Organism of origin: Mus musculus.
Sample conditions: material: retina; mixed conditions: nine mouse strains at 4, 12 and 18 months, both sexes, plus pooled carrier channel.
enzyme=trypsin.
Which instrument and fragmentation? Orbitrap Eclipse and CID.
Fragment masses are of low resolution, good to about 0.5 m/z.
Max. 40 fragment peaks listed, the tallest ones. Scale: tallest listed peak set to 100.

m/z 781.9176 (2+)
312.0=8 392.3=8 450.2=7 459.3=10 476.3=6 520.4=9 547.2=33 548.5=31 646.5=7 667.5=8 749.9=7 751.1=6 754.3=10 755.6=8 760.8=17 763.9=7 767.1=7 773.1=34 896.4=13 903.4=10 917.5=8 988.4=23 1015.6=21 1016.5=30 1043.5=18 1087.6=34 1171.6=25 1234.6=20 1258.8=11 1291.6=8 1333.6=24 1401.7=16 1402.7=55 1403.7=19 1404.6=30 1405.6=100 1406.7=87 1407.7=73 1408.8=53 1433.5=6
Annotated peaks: 312.0 y3-NH3 | 392.3 b1 | 476.3 y4 | 520.4 b2 | 667.5 b3 | 754.3 b4 | 773.1 precursor-H2O 2+ | 896.4 y8 | 917.5 b5 | 988.4 b6 | 1043.5 y9 | 1087.6 b7 | 1171.6 y10 | 1234.6 b8 | 1291.6 b9
Suggested sequence: [TMTpro]-SQFSYAVFGPR (99%)
PTMs: a TMTpro tag on the N-terminus | Theoretical neutral mass: 1561.8214 Da | Error: -0.5 ppm | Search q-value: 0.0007 | Protein match: Immunoglobulin superfamily member 8 (Igsf8, Q8R366) | Observed mass: 1561.821 Da | Residues whose order the peaks leave open: P10-R11